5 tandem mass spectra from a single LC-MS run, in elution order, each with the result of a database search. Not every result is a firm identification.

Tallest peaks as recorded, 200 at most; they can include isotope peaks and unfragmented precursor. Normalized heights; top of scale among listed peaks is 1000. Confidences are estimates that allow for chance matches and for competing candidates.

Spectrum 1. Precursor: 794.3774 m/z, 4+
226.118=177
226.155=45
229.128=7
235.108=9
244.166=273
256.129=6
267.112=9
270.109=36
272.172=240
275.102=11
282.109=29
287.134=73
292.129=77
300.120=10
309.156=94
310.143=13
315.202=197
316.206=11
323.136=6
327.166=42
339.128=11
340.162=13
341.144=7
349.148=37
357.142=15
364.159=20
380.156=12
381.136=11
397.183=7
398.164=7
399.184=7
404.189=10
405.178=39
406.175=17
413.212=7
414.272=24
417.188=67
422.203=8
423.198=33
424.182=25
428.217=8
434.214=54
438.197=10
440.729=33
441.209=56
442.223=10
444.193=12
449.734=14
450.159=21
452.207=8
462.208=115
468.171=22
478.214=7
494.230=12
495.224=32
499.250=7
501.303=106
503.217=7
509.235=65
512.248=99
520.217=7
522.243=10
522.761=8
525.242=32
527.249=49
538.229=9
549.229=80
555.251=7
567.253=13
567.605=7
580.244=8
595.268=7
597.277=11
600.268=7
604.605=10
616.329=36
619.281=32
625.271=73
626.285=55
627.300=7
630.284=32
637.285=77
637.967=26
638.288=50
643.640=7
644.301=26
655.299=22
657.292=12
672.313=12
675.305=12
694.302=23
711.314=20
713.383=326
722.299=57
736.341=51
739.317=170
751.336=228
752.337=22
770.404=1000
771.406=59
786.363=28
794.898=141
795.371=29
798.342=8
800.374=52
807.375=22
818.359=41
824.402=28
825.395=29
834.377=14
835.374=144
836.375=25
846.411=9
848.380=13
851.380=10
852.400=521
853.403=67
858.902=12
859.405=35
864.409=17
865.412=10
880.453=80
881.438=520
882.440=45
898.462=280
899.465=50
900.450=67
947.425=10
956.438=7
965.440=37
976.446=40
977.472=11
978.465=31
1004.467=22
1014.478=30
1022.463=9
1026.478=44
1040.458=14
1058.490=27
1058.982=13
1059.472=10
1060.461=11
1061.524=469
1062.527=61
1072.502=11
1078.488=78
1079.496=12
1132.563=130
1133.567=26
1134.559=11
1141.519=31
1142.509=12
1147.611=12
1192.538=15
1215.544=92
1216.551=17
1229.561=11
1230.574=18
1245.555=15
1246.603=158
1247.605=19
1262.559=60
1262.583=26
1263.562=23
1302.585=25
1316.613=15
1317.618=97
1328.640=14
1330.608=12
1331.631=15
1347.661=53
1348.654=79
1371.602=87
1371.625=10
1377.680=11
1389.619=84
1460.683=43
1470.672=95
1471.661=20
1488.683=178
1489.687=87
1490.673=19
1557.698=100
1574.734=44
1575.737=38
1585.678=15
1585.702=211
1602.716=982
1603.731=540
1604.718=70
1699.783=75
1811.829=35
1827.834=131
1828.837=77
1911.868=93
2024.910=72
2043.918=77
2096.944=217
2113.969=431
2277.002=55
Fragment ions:
ion	m/z
y2 +PK	244.166
y3 +A	315.202
y4 +V	414.272
y5 +S	501.303
y6 +D	616.329
y7 +P	713.383
y8 +G	770.404
y9 +Q	898.462
y9++	449.734
y10 +Y	1061.524
y11 +A	1132.563
y12 +N	1246.603
y13 +T	1347.661
b4	462.208
b5 +Y	625.271
b6 +N	739.317
b7 +I	852.400
b9 +PE	1078.488
b10 +H	1215.544
b11 +S	1302.585
b12 +S	1389.619
b13 +V	1488.683
b14 +N	1602.716
b15 +P	1699.783
b16 +Q	1827.834
b17+++ +T	643.640
b19 +NA	2113.969
y2-H2O	226.155
y9-H2O	880.453
y9-NH3	881.438
y9-H2O++	440.729
b4-H2O	444.193
b7-NH3	835.374
b12-H2O	1371.602
b13-H2O	1470.672
b13-NH3++	736.341
b14-NH3	1585.702
b17-NH3	1911.868
b17-NH3++	956.438
b18-H2O	2024.910
b19-NH3	2096.944
a4	434.214
a5	597.277
a7	824.402
a13	1460.683
a14	1574.734
PQ internal	226.118
AY internal	235.108
GPD internal	270.109
PDS-H2O internal	282.109
TNA internal	287.134
YQ internal	292.129
PDS internal	300.120
PQT-H2O internal	309.156
PQT internal	327.166
NPQ internal	340.162
NAY internal	349.148
GPDS internal	357.142
PEH internal	364.159
QGPD internal	398.164
PDSV internal	399.184
NPQT internal	441.209
PQTNA internal	512.248
PEHSS internal	538.229
PQTNAY internal	675.305
y3 iso1	316.206
y8 iso1	771.406
b7-NH3 iso1	836.375
b7 iso1	853.403
y9-NH3 iso1	882.440
y9 iso1	899.465
y10 iso1	1062.527
b9 iso1	1079.496
y11 iso1	1133.567
b10 iso1	1216.551
y12 iso1	1247.605
y13 iso1	1348.654
b13 iso1	1489.687
a14 iso1	1575.737
b14 iso1	1603.731
b16 iso1	1828.837
Putative peptide: ID(-18.01)NHYNIPEHSSVNPQTNAYQGPDSVAPK, very likely
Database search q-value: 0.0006 | Observed mass: 3173.480 Da

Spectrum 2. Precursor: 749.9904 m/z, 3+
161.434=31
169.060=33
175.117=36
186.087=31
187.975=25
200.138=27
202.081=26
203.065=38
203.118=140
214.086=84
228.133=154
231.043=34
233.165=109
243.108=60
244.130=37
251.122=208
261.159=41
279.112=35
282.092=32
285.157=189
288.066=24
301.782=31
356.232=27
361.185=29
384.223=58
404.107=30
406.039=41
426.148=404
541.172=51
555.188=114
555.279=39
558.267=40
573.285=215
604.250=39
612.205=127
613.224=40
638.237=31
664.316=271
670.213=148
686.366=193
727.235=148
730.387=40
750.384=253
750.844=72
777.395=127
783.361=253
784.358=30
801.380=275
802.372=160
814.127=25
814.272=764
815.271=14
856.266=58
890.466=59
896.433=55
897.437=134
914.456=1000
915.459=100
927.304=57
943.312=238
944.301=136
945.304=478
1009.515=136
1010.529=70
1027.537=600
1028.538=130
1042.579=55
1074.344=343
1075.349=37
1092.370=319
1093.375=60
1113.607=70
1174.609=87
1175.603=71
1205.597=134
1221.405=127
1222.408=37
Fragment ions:
ion	m/z
y2 +C(+305.07)K	555.188
y3 +D	670.213
y5 +DA	856.266
y6 +S	943.312
y7 +M	1074.344
y8 +F	1221.405
b2 +AN	186.087
b3 +G	243.108
b8	801.380
b9 +I	914.456
b10 +L	1027.537
b11 +F	1174.609
b2-NH3	169.060
b8-H2O	783.361
b9-H2O	896.433
b9-NH3	897.437
b10-H2O	1009.515
SD internal	203.065
LF-CO internal	233.165
KD internal	244.130
LF internal	261.159
b8-H2O iso1	784.358
b9 iso1	915.459
b10 iso1	1028.538
y7 iso1	1075.349
b11 iso1	1175.603
y8 iso1	1222.408
Putative peptide: ANGVKDESILFMSDADC(+305.07)K, very likely
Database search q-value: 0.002 | Observed mass: 2246.949 Da

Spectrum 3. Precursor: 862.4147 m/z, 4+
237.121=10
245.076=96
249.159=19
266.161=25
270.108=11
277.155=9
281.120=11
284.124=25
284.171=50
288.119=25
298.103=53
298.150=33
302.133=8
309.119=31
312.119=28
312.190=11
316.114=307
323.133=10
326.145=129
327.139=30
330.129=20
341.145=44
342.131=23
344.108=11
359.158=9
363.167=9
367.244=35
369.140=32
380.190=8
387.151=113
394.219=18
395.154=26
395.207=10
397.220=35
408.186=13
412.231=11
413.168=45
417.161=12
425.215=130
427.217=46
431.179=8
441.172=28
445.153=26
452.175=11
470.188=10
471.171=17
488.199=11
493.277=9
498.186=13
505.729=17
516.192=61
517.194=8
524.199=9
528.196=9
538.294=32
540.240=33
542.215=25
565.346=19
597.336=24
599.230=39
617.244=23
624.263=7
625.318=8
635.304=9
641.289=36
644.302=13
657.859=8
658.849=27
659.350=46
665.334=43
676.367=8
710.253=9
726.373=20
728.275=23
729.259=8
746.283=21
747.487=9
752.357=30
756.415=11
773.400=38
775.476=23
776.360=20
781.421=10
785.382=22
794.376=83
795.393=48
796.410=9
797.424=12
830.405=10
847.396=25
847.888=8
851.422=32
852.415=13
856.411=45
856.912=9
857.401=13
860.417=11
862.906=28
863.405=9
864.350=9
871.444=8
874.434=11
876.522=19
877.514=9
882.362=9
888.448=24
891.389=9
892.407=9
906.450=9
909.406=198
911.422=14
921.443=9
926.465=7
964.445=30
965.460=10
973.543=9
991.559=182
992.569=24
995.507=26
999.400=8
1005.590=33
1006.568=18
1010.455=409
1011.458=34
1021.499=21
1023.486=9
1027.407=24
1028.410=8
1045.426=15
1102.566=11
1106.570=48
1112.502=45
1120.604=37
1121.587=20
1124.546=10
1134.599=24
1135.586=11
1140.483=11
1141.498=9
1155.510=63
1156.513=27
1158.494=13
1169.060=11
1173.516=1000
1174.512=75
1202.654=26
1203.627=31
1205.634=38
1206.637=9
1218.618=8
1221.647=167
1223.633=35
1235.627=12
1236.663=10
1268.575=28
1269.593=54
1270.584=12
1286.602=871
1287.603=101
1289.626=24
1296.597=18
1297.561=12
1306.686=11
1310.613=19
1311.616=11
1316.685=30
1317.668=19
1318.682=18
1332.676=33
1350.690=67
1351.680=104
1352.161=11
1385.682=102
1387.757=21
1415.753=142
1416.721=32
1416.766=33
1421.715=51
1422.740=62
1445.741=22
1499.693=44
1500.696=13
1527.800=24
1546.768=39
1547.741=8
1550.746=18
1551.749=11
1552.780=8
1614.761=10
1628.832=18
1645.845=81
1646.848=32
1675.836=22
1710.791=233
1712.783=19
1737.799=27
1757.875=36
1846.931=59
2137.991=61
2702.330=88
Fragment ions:
ion	m/z
y2 +HK	284.171
y3 +Q	412.231
y6 +N(-17.03)GV	665.334
y7 +E	794.376
y8 +D	909.406
y9 +T	1010.455
y9++	505.729
y10 +Y	1173.516
y11 +I	1286.602
y12 +V	1385.682
y13 +N	1499.693
y15 +PN	1710.791
b3 +ADE	316.114
b4 +A	387.151
b5 +E	516.192
b6 +T	617.244
b7 +E	746.283
b12	1310.613
y2-H2O	266.161
y3-H2O	394.219
y3-NH3	395.207
y7-H2O	776.360
y8-H2O	891.389
y10-H2O	1155.510
y11-H2O	1268.575
y15-NH3++	847.396
b3-H2O	298.103
b4-H2O	369.140
b5-H2O	498.186
b6-H2O	599.230
b7-H2O	728.275
b14-NH3++	752.357
b16-NH3++	860.417
b18-H2O++	965.460
a3	288.119
a4	359.158
a5	488.199
DE internal	245.076
IY-CO internal	249.159
IY internal	277.155
AET-H2O internal	284.124
AET internal	302.133
EAE-H2O internal	312.119
TPI internal	312.190
PNN internal	326.145
EAE internal	330.129
PLR internal	367.244
PNNV internal	425.215
PITD internal	427.217
EAET internal	431.179
DPNN internal	441.172
DEAE internal	445.153
PNNVI internal	538.294
PLRPT internal	565.346
PTPITD internal	625.318
b5 iso1	517.194
y9 iso1	1011.458
y10-H2O iso1	1156.513
y10 iso1	1174.512
y11 iso1	1287.603
b12 iso1	1311.616
y13 iso1	1500.696
Putative peptide: ADEAETEPLRPTPITDPNNVIYTDEN(-17.03)GVQHK, toss-up; alternatively ADEAETEPLRPTPITDPNNVIYTDENGVQ(-17.03)HK, long shot
Positional isomers that this scan does not fully resolve.
Observed mass: 3445.630 Da

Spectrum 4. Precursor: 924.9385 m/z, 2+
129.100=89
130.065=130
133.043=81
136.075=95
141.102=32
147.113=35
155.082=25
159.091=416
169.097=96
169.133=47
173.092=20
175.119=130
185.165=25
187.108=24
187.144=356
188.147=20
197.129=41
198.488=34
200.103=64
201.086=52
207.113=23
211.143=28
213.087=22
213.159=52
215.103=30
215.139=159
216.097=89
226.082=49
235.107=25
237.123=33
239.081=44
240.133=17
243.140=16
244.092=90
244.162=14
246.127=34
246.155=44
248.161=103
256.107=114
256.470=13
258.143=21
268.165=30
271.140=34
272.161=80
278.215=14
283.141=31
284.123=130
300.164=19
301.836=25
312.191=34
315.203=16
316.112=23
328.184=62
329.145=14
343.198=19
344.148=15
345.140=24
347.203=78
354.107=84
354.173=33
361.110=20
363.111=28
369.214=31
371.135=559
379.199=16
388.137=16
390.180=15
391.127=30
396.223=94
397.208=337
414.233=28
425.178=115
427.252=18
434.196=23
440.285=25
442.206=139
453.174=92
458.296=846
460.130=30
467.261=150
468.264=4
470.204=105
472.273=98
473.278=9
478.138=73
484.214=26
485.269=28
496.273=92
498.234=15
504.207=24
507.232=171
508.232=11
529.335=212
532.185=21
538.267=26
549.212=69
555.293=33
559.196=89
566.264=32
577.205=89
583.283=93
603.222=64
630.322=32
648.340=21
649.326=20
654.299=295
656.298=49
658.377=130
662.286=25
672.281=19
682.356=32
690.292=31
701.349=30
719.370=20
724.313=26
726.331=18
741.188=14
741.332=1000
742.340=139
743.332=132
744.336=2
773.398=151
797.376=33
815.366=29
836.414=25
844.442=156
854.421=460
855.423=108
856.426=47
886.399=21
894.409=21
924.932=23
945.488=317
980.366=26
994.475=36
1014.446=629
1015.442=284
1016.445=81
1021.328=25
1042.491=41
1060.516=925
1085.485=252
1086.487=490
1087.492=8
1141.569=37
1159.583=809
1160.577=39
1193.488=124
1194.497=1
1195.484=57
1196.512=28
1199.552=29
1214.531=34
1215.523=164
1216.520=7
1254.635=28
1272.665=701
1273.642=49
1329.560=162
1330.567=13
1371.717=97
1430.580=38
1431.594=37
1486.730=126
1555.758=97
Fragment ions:
ion	m/z
y1 +K	147.113
y2 +T	248.161
y4 +PL	458.296
y5 +A	529.335
y6 +E	658.377
y7 +D	773.398
y8 +A	844.442
y9 +T	945.488
y10 +D	1060.516
y11 +V	1159.583
y12 +L	1272.665
b2 +W(+15.99)C(+57.02)	363.111
b3 +D	478.138
b4 +V	577.205
b5 +L	690.292
y4-H2O	440.285
y11-H2O	1141.569
b3-H2O	460.130
b4-H2O	559.196
b5-H2O	672.281
a4	549.212
parent++	924.932
PLT internal	312.191
ADE internal	316.112
DVL internal	328.184
DVLV internal	427.252
imm(C(cam))	133.043
imm(W)	159.091
y11 iso1	1160.577
Putative peptide: W(+15.99)C(+57.02)DVLVDTADEAPLTK, very likely
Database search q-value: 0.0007 | Observed mass: 1847.862 Da

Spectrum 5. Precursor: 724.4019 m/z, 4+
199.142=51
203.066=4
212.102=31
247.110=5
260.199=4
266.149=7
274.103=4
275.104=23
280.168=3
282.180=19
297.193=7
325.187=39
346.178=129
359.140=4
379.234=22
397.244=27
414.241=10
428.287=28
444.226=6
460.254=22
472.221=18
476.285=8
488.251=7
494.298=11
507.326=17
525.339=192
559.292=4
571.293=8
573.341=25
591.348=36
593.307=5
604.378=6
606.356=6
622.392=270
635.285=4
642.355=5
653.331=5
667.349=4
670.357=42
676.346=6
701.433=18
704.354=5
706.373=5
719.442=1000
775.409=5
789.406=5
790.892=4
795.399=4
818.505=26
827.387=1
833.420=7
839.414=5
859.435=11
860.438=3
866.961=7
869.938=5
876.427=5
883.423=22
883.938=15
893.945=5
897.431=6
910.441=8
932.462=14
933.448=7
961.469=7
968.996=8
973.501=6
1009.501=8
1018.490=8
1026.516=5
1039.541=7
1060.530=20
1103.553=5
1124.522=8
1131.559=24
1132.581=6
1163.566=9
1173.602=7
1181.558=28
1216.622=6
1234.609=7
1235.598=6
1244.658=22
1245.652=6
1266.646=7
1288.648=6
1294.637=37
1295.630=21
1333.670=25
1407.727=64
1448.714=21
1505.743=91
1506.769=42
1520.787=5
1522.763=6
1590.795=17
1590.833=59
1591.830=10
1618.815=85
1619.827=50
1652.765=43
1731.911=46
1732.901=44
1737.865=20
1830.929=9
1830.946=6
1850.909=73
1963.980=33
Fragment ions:
ion	m/z
y2 +LK	260.199
y4 +PA	428.287
y5 +P	525.339
y6 +P	622.392
y7 +P	719.442
y8 +V	818.505
b2 +VV	199.142
b3 +M(+15.99)	346.178
b6 +PNI	670.357
b7 +Y	833.420
b17++	897.431
b18 +G	1850.909
b19 +I	1963.980
b3-CH4SO	282.180
b4-CH4SO	379.234
b6-CH4SO	606.356
b6-NH3	653.331
b19-H2O++	973.501
PN internal	212.102
VM(+15.99) internal	247.110
PPA internal	266.149
PNI internal	325.187
PPPPA internal	460.254
M(+15.99)PNI internal	472.221
PPPAL internal	476.285
PNIY internal	488.251
PPPPAL internal	573.341
Putative peptide: VVM(+15.99)PNIYASN(-17.03)GLIHAVDGILVPPPPALK, long shot
Observed mass: 2893.578 Da

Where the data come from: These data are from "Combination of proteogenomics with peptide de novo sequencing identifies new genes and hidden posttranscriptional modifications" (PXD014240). Taxonomy: Sordaria macrospora. The sample: strain: R19027 (wild type); genotype: wild type; genome: PRJNA391581; material: mycelium; time: 7 days; medium: BMM liquid medium; method: trypsin digestion, pH 8. The peptides result from digestion with trypsin.